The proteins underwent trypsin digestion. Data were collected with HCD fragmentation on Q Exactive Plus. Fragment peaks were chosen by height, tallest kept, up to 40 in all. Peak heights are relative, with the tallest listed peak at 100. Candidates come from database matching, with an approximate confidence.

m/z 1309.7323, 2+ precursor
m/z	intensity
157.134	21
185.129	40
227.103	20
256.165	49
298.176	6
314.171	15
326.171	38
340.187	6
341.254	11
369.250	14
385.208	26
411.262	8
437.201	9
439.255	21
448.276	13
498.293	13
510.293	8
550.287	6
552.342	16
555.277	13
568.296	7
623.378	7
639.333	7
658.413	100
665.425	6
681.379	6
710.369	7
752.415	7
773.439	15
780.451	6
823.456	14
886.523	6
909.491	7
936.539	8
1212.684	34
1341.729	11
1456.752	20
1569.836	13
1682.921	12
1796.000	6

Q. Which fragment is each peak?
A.
m/z 157.13: a2
m/z 185.13: b2
m/z 227.10: int(EP)
m/z 256.17: b3
m/z 298.18: int(PIS)
m/z 314.17: int(AIE)
m/z 326.17: int(PEV)
m/z 340.19: int(IEP)
m/z 341.25: a4
m/z 369.25: b4
m/z 439.26: int(PEVI)
m/z 448.28: y4
m/z 498.29: b5
m/z 552.34: int(PEVIL)
m/z 555.28: int(PASALD)
m/z 658.41: y6
m/z 665.43: int(PEVILL)
m/z 773.44: y7
m/z 823.46: b8
m/z 886.52: y8
m/z 936.54: b9
m/z 1212.68: y12
m/z 1341.73: y13
m/z 1456.75: y14
m/z 1569.84: y15
m/z 1682.92: y16
m/z 1796.00: y17

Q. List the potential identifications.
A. AIAIEPEVILLDEPASALDPISTLK
ID confidence: 99%